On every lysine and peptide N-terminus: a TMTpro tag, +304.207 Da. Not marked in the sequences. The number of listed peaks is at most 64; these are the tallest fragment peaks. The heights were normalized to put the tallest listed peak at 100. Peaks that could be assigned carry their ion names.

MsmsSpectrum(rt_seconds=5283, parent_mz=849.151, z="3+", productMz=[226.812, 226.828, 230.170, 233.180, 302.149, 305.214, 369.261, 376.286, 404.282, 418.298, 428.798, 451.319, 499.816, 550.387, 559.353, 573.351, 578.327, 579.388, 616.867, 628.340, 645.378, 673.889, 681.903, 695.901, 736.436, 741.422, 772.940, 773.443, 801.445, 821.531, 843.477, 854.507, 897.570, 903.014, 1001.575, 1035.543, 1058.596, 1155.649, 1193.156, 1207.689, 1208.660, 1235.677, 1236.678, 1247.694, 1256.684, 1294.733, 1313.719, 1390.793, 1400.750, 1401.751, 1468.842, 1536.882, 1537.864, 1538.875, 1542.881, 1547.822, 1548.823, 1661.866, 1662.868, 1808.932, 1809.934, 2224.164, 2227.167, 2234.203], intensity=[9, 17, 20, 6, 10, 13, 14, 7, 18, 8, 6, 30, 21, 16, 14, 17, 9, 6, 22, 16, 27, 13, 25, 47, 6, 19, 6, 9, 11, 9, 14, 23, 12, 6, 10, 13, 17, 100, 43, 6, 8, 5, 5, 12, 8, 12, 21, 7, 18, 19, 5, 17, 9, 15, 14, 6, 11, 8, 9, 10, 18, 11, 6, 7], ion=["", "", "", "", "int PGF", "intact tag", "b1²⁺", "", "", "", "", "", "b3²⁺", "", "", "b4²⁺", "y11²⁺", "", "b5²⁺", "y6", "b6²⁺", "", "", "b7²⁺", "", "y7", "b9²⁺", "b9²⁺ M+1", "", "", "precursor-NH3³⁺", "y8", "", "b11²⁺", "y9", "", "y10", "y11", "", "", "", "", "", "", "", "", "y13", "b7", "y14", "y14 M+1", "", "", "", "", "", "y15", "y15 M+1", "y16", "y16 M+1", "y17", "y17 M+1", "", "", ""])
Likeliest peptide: KFNFSGTPGFLIN[-17.0265]GVSLR - medium, 65%
Precursor neutral mass: 2544.431 Da

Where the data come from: Proteolysis: trypsin. Tandem mass spectra were obtained on Orbitrap Fusion Lumos.